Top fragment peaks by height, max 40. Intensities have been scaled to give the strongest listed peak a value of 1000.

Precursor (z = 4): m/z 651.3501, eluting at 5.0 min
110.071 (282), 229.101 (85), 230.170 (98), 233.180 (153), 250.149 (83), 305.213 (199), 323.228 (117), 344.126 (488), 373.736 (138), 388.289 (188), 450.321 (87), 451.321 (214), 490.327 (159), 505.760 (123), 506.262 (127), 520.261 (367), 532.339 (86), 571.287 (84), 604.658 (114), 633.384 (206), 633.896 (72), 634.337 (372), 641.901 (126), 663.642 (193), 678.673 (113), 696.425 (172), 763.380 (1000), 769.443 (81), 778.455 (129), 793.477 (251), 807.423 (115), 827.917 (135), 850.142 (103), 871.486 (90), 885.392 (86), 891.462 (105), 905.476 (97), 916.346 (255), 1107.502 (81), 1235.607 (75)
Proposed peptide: [+304.2071]-VDDEPMDVDK[+304.2071]GPGSTK[+304.2071]
Probability: 0.90
Modified residues: a TMTpro tag on the N-terminus, a TMTpro tag on K10 and a TMTpro tag on K16 | Formula: C93[13C]21H187N21[15N]6O38S | Explained intensity: 44% | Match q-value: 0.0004 | Source protein: Protein Red (IK, Q13123) | Species: Homo sapiens
Labelled peaks:
tag ion	305.213
int(PMD)	344.126
y1+	451.321
y7-NH3++	633.384
b3+	634.337
y7++	641.901
y4+	696.425
b4+	763.380
y5+	793.477
b11++	905.476

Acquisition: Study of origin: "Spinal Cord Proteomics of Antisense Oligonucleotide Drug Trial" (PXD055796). The sample was taken from Homo sapiens. Recorded for this sample: run type: fraction series; material: spinal cord tissue; extract: high-pH reversed-phase peptide fraction; fraction: 58. Peptides were generated by digestion with trypsin. Precursors were fragmented using HCD; instrument: Orbitrap Astral.